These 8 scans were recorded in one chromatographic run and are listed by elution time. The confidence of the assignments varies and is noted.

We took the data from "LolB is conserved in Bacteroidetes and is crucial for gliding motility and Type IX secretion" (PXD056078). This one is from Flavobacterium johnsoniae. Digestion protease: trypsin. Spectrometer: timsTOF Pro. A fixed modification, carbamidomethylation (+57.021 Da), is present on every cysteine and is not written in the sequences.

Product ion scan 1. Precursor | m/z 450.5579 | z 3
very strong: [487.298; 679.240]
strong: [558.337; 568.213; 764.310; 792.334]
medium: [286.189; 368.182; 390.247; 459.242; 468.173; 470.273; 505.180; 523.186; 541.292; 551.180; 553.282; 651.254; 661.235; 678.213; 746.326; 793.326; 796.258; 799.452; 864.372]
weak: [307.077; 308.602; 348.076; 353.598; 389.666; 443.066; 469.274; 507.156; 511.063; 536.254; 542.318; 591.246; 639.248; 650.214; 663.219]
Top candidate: N[Ammonia-loss]GGSDHQIAPSKR
ID confidence: outside chance, 25%
Runners-up: NGGSDHQ[Ammonia-loss]IAPSKR [outside chance, 10%]
The fragments leave the site open.
Fragment assignments for the first candidate: y3 +SKR = 390.247, y4 +P = 487.298, y5 +A = 558.337, b6 = 551.180, b7 +Q = 679.240, b8 +I = 792.334, y2-NH3 = 286.189, y4-NH3 = 470.273, b7-H2O = 661.235, a6 = 523.186

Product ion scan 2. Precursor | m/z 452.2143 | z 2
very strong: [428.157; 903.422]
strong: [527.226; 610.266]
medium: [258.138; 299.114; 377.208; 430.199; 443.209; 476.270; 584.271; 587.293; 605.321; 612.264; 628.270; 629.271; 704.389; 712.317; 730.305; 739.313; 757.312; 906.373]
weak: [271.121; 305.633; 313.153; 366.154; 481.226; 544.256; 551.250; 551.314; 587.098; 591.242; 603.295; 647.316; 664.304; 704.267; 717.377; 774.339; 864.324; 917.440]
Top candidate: not identified

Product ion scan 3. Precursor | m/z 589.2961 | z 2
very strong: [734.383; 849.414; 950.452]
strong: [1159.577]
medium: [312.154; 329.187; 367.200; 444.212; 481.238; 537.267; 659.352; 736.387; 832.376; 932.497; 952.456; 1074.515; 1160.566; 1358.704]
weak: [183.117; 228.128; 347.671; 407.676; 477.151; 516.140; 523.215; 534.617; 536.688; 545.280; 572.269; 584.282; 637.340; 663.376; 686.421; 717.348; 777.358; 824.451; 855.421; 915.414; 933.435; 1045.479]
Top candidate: NLTDPGVNGYK
ID confidence: secure, 99%
Runners-up: none
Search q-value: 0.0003 | Taxon: Flavobacterium johnsoniae
Fragment assignments: y3 +GYK = 367.200, y4 +N = 481.238, y6 +GV = 637.340, y7 +P = 734.383, y8 +D = 849.414, y9 +T = 950.452, b3 +NLT = 329.187, b4 +D = 444.212, y7-NH3 = 717.348, y8-NH3 = 832.376, y9-NH3 = 933.435, b3-NH3 = 312.154

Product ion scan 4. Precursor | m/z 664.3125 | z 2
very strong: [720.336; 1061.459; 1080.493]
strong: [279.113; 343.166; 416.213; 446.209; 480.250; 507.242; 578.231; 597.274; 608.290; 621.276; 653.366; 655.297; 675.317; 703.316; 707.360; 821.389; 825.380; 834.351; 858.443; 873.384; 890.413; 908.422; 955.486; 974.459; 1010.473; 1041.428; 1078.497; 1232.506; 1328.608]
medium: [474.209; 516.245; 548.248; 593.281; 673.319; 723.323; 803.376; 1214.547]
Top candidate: FMVDQVTSTSVN
ID confidence: probable, 90%
Runners-up: none
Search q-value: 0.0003 | Taxon: Flavobacterium johnsoniae
Fragment assignments: y5 = 507.242, y6 +T = 608.290, y7 +V = 707.360, b5 = 621.276, b6 +V = 720.336, b7 +T = 821.389, b8 +S = 908.422, b6-NH3 = 703.316, b7-H2O = 803.376, b8-H2O = 890.413, b10-H2O = 1078.497, a5 = 593.281, QVTS internal = 416.213

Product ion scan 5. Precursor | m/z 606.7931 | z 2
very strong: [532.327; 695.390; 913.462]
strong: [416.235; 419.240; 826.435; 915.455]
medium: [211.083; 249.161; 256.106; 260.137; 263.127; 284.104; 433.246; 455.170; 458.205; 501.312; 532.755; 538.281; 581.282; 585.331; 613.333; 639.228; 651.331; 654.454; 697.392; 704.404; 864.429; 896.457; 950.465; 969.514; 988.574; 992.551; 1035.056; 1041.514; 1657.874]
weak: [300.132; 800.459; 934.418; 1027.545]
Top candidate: GNGASMYIRPF
ID confidence: secure, 99%
Runners-up: none
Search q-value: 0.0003
Fragment assignments: y3 +RPF = 419.240, y4 +I = 532.327, y5 +Y = 695.390, y6 +M = 826.435, y7 +S = 913.462, y9 +GA = 1041.514, b4 = 300.132, b9 = 950.465, b3-H2O = 211.083

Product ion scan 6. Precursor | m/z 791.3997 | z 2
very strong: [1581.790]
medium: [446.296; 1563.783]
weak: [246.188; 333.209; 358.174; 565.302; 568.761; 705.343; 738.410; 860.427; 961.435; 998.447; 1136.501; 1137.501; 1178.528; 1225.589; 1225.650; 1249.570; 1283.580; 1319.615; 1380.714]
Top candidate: SNGVILDNWDLSVK, carrying a sodium ion in place of a proton (+21.982 Da) at an undetermined site
ID confidence: uncertain, 40%
Runners-up: none
Fragment assignments: y3 +SVK = 333.209, y4 +L = 446.296, y8 = 998.447, y12 = 1380.714, b4 = 358.174, b10 = 1136.501, b11 +L = 1249.570, precursor = 1581.790

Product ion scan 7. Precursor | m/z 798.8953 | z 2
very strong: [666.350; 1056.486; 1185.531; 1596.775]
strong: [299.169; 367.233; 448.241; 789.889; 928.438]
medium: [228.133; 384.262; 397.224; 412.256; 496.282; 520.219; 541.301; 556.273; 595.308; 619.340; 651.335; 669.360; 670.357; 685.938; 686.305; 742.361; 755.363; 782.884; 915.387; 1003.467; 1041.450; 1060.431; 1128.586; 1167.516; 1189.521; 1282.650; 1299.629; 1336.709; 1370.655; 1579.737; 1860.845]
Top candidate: unidentified

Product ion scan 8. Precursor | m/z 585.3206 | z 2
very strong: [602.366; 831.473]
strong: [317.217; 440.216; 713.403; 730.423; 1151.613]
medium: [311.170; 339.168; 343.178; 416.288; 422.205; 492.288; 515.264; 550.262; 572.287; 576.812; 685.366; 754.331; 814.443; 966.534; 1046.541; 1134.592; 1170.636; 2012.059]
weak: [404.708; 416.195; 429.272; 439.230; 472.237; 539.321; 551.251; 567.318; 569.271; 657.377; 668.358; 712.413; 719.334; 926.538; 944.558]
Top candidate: AN[Ammonia-loss]GLTQWVGIK
ID confidence: favoured, 70%
Runners-up: none
Fragment assignments: y3 +GIK = 317.217, y4 +V = 416.288, y5 +W = 602.366, y6 +Q = 730.423, y7 +T = 831.473, y8 +L = 944.558, b4 = 339.168, b5 +T = 440.216, y6-NH3 = 713.403, y7-NH3 = 814.443, y8-H2O = 926.538, y9-H2O(2+) = 492.288, b5-H2O = 422.205, b6-H2O = 550.262, b6-NH3 = 551.251, a4 = 311.170, precursor-NH3(2+) = 576.812, WVG internal = 343.178, TQW internal = 416.195, TQWV internal = 515.264